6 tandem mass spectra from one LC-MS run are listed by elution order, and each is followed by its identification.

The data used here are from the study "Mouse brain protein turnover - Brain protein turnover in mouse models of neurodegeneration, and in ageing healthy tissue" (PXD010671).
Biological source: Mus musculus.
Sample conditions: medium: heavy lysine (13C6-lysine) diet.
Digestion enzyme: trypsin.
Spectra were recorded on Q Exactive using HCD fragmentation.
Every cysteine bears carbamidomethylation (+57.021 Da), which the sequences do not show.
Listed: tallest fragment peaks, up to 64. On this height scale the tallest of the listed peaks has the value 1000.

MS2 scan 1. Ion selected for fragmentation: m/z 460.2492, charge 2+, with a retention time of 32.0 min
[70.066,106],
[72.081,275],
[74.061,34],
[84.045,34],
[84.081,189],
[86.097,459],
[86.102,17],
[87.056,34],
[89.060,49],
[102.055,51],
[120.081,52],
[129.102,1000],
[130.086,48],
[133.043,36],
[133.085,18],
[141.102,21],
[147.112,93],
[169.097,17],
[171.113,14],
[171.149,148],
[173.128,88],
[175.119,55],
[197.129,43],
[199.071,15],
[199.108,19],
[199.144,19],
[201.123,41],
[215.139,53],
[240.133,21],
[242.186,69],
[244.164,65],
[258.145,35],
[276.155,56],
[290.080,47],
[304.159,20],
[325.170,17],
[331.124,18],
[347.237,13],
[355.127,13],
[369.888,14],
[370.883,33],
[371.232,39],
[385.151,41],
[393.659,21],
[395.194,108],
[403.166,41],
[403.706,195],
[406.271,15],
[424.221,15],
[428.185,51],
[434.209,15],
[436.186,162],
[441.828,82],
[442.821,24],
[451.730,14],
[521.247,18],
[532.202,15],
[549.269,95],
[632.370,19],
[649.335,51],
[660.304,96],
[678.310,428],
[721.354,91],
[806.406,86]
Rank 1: LKEICEK, secure
PTMs: only the fixed ones
Error: -0.7 ppm
Peak annotations: 147.11 = y1 +K, 276.16 = y2 +E, 436.19 = y3 +C, 549.27 = y4 +I, 678.31 = y5 +E, 806.41 = y6 +K, 403.71 = y6^2+, 242.19 = b2 +LK, 371.23 = b3 +E, 129.10 = y1-H2O, 130.09 = y1-NH3, 258.15 = y2-H2O, 660.30 = y5-H2O, 395.19 = y6-NH3^2+, 451.73 = parent-NH3^2+, 385.15 = int EIC-H2O, 403.17 = int EIC, 84.05 = E-H2O immonium, 84.08 = K-NH3 immonium, 86.10 = L/I immonium, 102.06 = E immonium, 133.04 = C(cam) immonium

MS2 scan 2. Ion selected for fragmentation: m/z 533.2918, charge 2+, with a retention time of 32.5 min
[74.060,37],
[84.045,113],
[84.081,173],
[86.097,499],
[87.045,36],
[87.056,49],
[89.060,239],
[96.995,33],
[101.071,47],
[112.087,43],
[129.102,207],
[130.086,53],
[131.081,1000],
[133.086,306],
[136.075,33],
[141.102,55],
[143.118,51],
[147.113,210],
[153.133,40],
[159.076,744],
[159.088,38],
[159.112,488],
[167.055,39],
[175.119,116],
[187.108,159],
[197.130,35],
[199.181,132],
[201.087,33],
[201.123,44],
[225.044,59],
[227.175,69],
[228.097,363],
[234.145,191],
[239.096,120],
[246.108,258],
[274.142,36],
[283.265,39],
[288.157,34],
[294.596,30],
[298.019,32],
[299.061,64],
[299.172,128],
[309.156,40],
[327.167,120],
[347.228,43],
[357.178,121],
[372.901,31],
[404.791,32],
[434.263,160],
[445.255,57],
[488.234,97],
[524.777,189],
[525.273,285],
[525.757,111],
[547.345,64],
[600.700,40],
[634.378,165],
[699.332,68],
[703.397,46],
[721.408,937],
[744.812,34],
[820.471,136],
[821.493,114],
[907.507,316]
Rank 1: SASVSSISLSK, secure
PTMs: none
Error: -2.2 ppm
Peak annotations: 147.11 = y1 +K, 234.15 = y2 +S, 347.23 = y3 +L, 434.26 = y4 +S, 547.35 = y5 +I, 634.38 = y6 +S, 721.41 = y7 +S, 820.47 = y8 +V, 907.51 = y9 +S, 159.08 = b2 +SA, 246.11 = b3 +S, 129.10 = y1-H2O, 130.09 = y1-NH3, 703.40 = y7-H2O, 445.26 = y9-H2O^2+, 228.10 = b3-H2O, 327.17 = b4-H2O, 131.08 = a2, 524.78 = parent-NH3^2+, 159.11 = int SV-CO, 187.11 = int SV, 201.12 = int SI, 274.14 = int SVS, 288.16 = int SSI, 84.08 = K-NH3 immonium, 86.10 = L/I immonium

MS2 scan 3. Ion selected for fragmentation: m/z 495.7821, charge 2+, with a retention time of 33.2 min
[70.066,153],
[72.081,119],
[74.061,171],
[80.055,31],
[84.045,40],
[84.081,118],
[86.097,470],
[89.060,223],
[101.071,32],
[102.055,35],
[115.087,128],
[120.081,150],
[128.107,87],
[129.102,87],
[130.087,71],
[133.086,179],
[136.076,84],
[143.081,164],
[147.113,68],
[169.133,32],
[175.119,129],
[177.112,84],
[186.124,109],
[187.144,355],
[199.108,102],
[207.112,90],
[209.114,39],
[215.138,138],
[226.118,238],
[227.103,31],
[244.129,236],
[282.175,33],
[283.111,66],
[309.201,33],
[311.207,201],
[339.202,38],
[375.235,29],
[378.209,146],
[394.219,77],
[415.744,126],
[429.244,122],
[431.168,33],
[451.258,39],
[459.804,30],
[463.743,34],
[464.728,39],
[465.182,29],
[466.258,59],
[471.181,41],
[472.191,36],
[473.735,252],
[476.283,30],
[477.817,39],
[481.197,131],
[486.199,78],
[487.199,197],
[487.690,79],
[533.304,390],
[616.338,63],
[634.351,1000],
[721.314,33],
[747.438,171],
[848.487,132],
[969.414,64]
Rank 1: AATITGTLSR, secure
PTMs: none
Error: -0.9 ppm
Peak annotations: 175.12 = y1 +R, 375.24 = y3 +LS, 476.28 = y4 +T, 533.30 = y5 +G, 634.35 = y6 +T, 747.44 = y7 +I, 848.49 = y8 +T, 143.08 = b2 +AA, 244.13 = b3 +T, 415.74 = y8-H2O^2+, 451.26 = y9-H2O^2+, 226.12 = b3-H2O, 339.20 = b4-H2O, 115.09 = a2, 187.14 = int TI-CO, 215.14 = int TI, 74.06 = T immonium, 86.10 = L/I immonium

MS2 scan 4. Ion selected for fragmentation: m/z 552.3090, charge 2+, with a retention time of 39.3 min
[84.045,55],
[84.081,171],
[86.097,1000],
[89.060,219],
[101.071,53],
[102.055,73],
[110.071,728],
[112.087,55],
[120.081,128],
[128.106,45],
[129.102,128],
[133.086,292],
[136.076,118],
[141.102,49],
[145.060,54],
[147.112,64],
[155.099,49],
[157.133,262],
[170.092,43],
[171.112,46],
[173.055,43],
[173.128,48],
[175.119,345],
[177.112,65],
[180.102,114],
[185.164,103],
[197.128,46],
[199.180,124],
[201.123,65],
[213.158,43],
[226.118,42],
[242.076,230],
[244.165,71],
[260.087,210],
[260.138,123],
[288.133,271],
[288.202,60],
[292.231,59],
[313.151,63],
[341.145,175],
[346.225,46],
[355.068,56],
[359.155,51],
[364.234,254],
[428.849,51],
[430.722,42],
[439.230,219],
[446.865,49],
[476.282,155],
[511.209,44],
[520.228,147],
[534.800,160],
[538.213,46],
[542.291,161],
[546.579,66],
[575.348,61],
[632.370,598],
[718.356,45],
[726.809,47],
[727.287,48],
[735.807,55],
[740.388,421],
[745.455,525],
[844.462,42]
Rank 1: DGSVLGVTVTR, secure
PTMs: none
Error: +4.7 ppm
Organism: Mus musculus
Peak annotations: 175.12 = y1 +R, 476.28 = y4 +TVT, 575.35 = y5 +V, 632.37 = y6 +G, 745.46 = y7 +L, 173.06 = b2 +DG, 260.09 = b3 +S, 359.16 = b4 +V, 242.08 = b3-H2O, 341.15 = b4-H2O, 145.06 = a2, 86.10 = L/I immonium, 112.09 = R-NH3 immonium

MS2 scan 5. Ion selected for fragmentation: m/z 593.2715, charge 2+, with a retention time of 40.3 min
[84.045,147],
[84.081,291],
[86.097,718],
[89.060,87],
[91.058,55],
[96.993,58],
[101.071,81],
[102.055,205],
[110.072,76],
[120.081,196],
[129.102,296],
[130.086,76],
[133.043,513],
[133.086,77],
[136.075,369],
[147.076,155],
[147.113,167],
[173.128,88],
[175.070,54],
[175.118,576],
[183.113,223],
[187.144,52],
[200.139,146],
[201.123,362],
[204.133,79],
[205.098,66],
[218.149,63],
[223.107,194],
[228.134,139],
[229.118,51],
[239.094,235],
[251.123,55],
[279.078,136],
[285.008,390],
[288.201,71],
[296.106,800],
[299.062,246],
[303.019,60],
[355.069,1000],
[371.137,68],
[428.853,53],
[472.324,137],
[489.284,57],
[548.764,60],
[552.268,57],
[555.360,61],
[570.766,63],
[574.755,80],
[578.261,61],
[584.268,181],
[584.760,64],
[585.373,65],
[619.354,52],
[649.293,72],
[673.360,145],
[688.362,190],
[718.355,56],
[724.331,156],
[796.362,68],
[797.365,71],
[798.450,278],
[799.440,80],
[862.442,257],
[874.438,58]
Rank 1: CYNEM[Oxidation]ALIR, secure
PTMs: oxidation on M5
Error: -2.8 ppm
Organism: Mus musculus
Peak annotations: 175.12 = y1 +R, 288.20 = y2 +I, 472.32 = y4 +AL, 619.35 = y5 +M[Oxidation], 862.44 = y7 +NE, 555.36 = y5-CH4SO, 133.04 = a1, 296.11 = a2, 584.27 = parent-H2O^2+, 584.76 = parent-NH3^2+, 84.05 = E-H2O immonium, 86.10 = L/I immonium, 102.06 = E immonium, 136.08 = Y immonium

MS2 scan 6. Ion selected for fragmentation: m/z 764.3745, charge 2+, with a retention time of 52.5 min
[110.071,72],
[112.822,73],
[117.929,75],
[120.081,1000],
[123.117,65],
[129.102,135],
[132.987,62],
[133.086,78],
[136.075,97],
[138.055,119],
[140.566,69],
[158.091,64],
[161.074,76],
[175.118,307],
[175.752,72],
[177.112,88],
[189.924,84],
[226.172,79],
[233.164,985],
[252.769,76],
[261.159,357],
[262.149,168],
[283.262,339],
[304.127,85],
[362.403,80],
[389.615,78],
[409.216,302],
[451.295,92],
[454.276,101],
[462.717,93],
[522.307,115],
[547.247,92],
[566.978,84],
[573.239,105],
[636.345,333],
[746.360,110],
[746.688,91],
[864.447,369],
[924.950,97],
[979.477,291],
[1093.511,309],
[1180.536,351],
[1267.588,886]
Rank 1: LFSSNDVENIFSR, secure
PTMs: none
Error: -1.4 ppm
Organism: Mus musculus
Peak annotations: 175.12 = y1 +R, 262.15 = y2 +S, 409.22 = y3 +F, 522.31 = y4 +I, 636.35 = y5 +N, 864.45 = y7 +VE, 979.48 = y8 +D, 1093.51 = y9 +N, 1180.54 = y10 +S, 1267.59 = y11 +S, 261.16 = b2 +LF, 158.09 = y1-NH3, 233.16 = a2, 120.08 = F immonium